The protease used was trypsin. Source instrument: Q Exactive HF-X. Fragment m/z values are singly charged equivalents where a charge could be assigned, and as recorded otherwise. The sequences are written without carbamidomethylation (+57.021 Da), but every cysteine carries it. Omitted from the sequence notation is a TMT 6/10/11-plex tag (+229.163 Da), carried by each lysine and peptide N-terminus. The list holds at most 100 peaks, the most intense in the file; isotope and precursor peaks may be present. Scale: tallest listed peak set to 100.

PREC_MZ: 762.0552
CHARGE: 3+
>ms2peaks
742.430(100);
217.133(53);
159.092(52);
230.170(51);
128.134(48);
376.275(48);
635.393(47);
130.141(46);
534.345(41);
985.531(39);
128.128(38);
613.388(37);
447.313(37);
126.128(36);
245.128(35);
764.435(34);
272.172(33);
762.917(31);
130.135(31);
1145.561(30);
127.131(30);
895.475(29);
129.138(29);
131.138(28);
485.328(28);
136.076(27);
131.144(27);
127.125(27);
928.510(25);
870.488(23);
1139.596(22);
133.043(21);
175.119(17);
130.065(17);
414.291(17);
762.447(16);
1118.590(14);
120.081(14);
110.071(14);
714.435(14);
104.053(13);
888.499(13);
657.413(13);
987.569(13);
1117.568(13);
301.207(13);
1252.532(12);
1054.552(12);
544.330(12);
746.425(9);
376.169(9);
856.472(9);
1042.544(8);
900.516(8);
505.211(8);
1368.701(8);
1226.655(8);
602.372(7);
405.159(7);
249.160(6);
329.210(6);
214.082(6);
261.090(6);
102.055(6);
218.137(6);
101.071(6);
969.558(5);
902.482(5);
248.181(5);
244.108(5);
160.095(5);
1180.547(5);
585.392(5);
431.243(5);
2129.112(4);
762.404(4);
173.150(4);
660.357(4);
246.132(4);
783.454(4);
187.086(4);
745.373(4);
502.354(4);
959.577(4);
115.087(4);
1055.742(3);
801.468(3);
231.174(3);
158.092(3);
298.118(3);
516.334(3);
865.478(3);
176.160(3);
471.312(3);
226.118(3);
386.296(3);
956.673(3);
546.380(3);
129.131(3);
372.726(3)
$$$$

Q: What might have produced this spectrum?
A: ALAQEWGCPFMETSAK
Assignment confidence: 0.99

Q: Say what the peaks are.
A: 376.28 [y(1)] | 447.31 [y(2)] | 534.35 [y(3)] | 635.39 [y(4)] | 764.44 [y(5)] | 895.48 [y(6)] | 1042.54 [y(7)] | 1139.60 [y(8)] | 301.21 [b(1)] | 414.29 [b(2)] | 485.33 [b(3)] | 613.39 [b(4)] | 742.43 [b(5)] | 928.51 [b(6)] | 985.53 [b(7)] | 1145.56 [b(8)] | 516.33 [y(3)-H2O] | 746.43 [y(5)-H2O] | 386.30 [a(2)] | 585.39 [a(4)] | 714.44 [a(5)] | 900.52 [a(6)] | 1117.57 [a(8)] | 217.13 [internal PF-CO] | 244.11 [internal WG] | 245.13 [internal PF] | 261.09 [internal ME] | 376.17 [internal PFM] | 405.16 [internal CPF] | 505.21 [internal PFME] | 101.07 [immonium Q] | 102.06 [immonium E] | 104.05 [immonium M] | 120.08 [immonium F] | 133.04 [immonium C(cam)] | 159.09 [immonium W] | 230.17 [intact tag] | 126.13 [reporter ion] | 127.13 [reporter ion] | 127.13 [reporter ion] | 128.13 [reporter ion] | 128.13 [reporter ion] | 129.13 [reporter ion] | 129.14 [reporter ion] | 130.14 [reporter ion] | 130.14 [reporter ion] | 131.14 [reporter ion] | 131.14 [reporter ion] | 160.10 [immonium W isotope] | 218.14 [internal PF-CO isotope] | 231.17 [intact tag isotope] | 246.13 [internal PF isotope]